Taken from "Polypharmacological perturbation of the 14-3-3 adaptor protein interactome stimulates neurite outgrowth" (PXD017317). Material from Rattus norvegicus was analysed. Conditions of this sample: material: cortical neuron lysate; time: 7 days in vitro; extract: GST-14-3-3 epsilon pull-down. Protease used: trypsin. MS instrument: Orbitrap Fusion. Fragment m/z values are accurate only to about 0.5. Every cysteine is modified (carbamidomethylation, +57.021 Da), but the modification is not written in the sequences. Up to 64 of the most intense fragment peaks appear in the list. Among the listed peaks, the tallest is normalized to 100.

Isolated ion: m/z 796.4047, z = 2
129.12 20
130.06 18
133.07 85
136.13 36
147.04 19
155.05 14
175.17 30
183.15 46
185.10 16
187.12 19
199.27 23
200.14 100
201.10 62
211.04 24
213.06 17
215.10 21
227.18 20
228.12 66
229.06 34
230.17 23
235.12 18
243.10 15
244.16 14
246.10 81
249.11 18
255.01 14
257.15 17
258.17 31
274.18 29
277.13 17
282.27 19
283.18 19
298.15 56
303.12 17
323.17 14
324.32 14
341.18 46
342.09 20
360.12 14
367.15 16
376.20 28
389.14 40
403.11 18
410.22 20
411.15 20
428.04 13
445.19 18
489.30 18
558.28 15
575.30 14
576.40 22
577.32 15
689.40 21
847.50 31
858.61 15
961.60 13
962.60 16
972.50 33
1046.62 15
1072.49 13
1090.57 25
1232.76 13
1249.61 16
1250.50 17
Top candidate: DLCLENGTLSLTQK
ID confidence: 99%
Lower-ranked matches: none found
PTMs: only the fixed ones; Monoisotopic mass: 1590.7923 Da; Error: +1.6 ppm; Share of listed intensity explained: 20%; Cleavages seen: 9 of 13; Protein match: DNA (cytosine-5)-methyltransferase 1 (Dnmt1, Q9Z330); Location: 89-102; Species: Rattus norvegicus; Neutral mass: 1590.795 Da
Matched peaks: 147.04: y1, 376.20: y3, 489.30: y4, 576.40: y5, 689.40: y6, 847.50: y8, 961.60: y9, 1090.57: y10, 389.14: b3, 129.12: y1-H2O, 257.15: y2-H2O, 258.17: y2-NH3, 558.28: y5-H2O, 211.04: b2-H2O